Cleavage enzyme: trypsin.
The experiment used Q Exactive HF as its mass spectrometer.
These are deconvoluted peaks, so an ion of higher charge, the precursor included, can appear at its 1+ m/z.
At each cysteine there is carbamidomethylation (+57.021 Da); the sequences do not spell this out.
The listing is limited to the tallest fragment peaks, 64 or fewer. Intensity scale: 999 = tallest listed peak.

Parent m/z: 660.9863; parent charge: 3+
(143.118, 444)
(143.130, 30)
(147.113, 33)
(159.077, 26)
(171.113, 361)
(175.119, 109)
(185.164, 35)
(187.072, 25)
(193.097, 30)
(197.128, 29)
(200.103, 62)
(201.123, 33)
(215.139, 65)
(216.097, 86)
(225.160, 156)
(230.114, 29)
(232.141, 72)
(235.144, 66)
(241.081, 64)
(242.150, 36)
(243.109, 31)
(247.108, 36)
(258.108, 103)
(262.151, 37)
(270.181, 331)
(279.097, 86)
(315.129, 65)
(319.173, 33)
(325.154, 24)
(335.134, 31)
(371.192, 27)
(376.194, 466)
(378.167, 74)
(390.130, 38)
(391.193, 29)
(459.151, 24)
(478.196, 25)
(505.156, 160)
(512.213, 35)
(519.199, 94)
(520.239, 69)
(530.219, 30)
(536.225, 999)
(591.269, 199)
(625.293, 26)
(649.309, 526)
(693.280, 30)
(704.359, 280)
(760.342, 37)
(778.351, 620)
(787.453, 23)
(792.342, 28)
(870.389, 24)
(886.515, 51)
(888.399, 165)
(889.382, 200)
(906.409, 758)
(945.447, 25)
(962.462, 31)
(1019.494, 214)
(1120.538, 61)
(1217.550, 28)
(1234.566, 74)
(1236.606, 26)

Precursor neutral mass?
Subtract 1.00728 from the m/z and multiply the result by 3: 1979.937 Da.

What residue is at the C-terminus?
Arginine (R)

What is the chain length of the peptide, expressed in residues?
18 residues.

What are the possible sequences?
GLVYDAQNTLQEICGSGR, almost certain

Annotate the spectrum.
a2 (143.118), int. DA-CO (159.077), b2 (171.113), y1 (175.119), int. DA (187.072), int. TL-H2O (197.128), int. AQ (200.103), int. TL (215.139), int. NT (216.097), int. QE-CO (230.114), y2 (232.141), int. LQ (242.150), int. QN (243.109), int. QE (258.108), b3 (270.181), int. YD (279.097), int. DAQ (315.129), y3 (319.173), y6(2+) (325.154), int. LQE (371.192), y4 (376.194), int. VYD (378.167), int. YDAQ (478.196), y5-NH3 (519.199), y5 (536.225), y6 (649.309), y7-H2O (760.342), y7 (778.351), y8-H2O (888.399), y8-NH3 (889.382), y8 (906.409), b9 (962.462), y9 (1019.494), y10 (1120.538), y11-NH3 (1217.550)

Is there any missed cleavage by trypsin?
Zero missed sites.

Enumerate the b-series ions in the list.
b2, b3 and b9.

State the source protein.
Eukaryotic translation initiation factor 3 subunit C (NIP1, A0A366PA69), residues 562 to 579.